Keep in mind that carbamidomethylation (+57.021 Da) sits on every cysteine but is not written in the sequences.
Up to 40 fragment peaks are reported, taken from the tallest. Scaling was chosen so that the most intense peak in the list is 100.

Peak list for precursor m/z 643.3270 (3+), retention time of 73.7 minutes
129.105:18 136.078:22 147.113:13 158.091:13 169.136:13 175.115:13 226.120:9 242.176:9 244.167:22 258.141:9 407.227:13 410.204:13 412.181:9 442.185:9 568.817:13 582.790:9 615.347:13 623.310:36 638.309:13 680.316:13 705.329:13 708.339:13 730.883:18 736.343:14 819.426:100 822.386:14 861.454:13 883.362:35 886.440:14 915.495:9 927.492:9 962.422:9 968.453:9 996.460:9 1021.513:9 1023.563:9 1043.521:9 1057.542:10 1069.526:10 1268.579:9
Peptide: LAM[Oxidation]QEFM[Oxidation]ILPVGASNFK
How sure: 0.90
Alternative assignments: none close
Chemical formula: C87H138N20O25S2
Monoisotopic mass: 1926.9583 Da
Bonds covered: 6 of 16
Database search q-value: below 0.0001
Measured neutral mass: 1926.959 Da
Stretches of unproven order: L1-F6, P10-V11, G12-F16
Fragment matches:
147.113  y1
623.310  y6
819.426  y8
736.343  b6
883.362  b7
996.460  b8
915.495  y9-NH3
708.339  a6
968.453  a8

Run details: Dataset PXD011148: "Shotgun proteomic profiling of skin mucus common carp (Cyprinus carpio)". The specimen is from Cyprinus carpio. Sample details: material: skin mucus; treatment: Ichthyophthirius multifiliis exposure by cohabitation; time: 9 days post-exposure; group: exposed 9 days. Enzymatic digestion was performed using trypsin. The experiment used TripleTOF 5600 as its mass spectrometer.